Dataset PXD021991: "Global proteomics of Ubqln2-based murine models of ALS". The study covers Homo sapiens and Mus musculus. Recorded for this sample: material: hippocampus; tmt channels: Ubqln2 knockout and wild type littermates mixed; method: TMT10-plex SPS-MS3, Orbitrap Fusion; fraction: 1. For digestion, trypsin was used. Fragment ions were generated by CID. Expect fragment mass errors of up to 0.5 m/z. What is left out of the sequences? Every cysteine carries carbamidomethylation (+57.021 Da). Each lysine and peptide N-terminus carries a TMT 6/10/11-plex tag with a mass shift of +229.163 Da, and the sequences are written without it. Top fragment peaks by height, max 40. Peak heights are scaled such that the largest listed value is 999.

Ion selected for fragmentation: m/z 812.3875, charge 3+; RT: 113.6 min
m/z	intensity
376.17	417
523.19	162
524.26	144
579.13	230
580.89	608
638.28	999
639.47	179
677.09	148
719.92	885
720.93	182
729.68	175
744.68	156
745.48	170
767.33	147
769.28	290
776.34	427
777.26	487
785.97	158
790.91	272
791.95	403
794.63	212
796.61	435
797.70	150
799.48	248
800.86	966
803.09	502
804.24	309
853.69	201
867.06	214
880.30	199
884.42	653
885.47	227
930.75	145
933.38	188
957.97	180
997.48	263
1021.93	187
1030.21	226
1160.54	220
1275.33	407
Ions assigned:
| m/z | ion |
|---|---|
| 376.17 | y1 +K |
| 523.19 | y2 +M(ox) |
| 769.28 | y4 +MD |
| 884.42 | y5 +D |
| 997.48 | y6 +L |
| 880.30 | y12++ |
| 579.13 | b3 +SFD |
| 933.38 | b6 +PQE |
| 580.89 | b8++ +NL |
| 719.92 | b10++ +DY |
| 776.34 | b11++ +L |
| 767.33 | b11-H2O++ |
| 638.28 | y3 or y8++ |
| 1030.21 | b15++ or b7-NH3 |
| 1160.54 | y7 or b8 |
| 1275.33 | y8 or b9 |
| 885.47 | y5 13C |
Likeliest peptide: SFDPQENLDYLDMDM(ox)K [secure, 98%]
Molecular formula: C100[13C]8H165N21[15N]2O36S2 | Calculated mass: 2434.1438 Da | Mass error: -1.3 ppm | Bond coverage: 9 of 15 | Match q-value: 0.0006 | Observed mass: 2434.141 Da | Order not fixed by the main ion series: S1-D3, Q5-E6, N7-L8, D9-Y10, M13-D14